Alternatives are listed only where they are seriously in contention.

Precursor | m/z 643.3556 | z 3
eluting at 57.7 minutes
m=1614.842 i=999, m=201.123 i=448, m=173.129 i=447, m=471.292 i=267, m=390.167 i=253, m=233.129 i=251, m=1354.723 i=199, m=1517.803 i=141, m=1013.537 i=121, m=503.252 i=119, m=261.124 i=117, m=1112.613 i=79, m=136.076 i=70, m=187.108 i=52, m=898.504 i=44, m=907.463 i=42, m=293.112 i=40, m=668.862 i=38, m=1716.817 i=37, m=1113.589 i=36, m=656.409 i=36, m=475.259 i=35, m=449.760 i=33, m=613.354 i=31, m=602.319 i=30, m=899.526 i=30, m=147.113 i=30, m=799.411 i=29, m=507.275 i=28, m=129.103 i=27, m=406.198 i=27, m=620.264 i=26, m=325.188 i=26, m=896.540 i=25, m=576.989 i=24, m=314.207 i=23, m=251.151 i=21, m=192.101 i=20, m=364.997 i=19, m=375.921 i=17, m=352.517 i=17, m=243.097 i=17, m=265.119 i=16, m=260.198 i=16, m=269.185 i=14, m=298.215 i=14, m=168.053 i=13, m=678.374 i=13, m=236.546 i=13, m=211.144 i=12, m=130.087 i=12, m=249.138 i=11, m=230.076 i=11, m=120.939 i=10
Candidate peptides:
1) SLLPYEIVN(deam)NQGKPNIK (0.98)
Elemental formula: C87H142N22O27
Monoisotopic mass: 1927.0415 Da
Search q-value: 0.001
From protein: Endoplasmic reticulum chaperone BIP (PF3D7_0917900, Q8I2X4)
Protein's organism: Plasmodium falciparum
Observed mass: 1927.045 Da
Fragment matches: 129.103 [y1-H2O], 130.087 [y1-NH3], 136.076 [Imm-Y], 147.113 [y1], 173.129 [a2], 201.123 [b2], 211.144 [LP internal], 230.076 [N(deam)N internal], 233.129 [PY-CO internal], 260.198 [y2], 261.124 [PY internal], 265.119 [YE-CO internal], 293.112 [YE internal], 314.207 [b3], 325.188 [PNI internal], 390.167 [PYE internal], 406.198 [YEI internal], 449.760 [y8++], 471.292 [y4], 503.252 [LPYE internal], 507.275 [y9++], 602.319 [PYEIV internal], 613.354 [y11++], 656.409 [y6], 668.862 [y12-H2O++], 799.411 [y14-NH3++], 898.504 [y8], 1013.537 [y9], 1112.613 [y10], 1354.723 [y12], 1517.803 [y13], 1614.842 [y14]

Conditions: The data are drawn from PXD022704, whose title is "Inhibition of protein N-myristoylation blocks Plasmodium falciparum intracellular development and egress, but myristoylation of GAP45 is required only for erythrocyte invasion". The specimen is from Plasmodium falciparum 3D7. Saponin-lysed parasites; YnMyr-labelled proteins clicked to AzTB biotin, neutravidin-enriched, reduced, alkylated, on-bead trypsin digested, StageTip desalted; nanoLC C18 50 cm, Q Exactive DDA HCD, label-free quantification. Recorded for this sample: strain: 3D7; material: schizont-stage parasites (saponin-lysed infected erythrocytes); treatment: vehicle (DMSO); time: 11 hours labelling, 34 to 45 hours post-invasion; medium: RPMI 1640 with Albumax II; extract: YnMyr-labelled proteins, neutravidin enriched. Digested with trypsin. Acquired on Q Exactive.